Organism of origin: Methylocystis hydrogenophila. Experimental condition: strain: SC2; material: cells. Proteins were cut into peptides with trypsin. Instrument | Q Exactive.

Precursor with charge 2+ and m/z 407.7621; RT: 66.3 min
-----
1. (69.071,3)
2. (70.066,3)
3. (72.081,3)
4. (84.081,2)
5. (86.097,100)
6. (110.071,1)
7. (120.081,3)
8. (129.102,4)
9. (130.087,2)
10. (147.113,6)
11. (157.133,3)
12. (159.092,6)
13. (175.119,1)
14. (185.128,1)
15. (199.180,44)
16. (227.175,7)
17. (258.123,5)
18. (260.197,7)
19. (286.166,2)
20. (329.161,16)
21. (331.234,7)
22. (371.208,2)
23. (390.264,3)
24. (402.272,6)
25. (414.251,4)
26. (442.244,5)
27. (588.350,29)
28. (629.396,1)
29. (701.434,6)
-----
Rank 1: IIWAAIK
Probability: 0.99
Modifications: none; Elemental formula: C41H67N9O8; Monoisotopic mass: 813.5113 Da; Matched intensity: 92%; Bond coverage: 6 of 6; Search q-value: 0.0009; Neutral mass: 813.510 Da; Order not shown by the fragments: none
Fragment matches:
ion	m/z
Imm-L/I	86.10
a2	199.18
y5	588.35
internal WAA	329.16
b2	227.18
y3	331.23
y2	260.20
y4	402.27
y1	147.11
y6	701.43
Imm-W	159.09
internal IWAA	442.24
internal WA	258.12
y1-H2O	129.10
internal AI-CO	157.13
y5-NH3++	286.17
internal IWA	371.21
Imm-K-NH3	84.08
y1-NH3	130.09
internal AI	185.13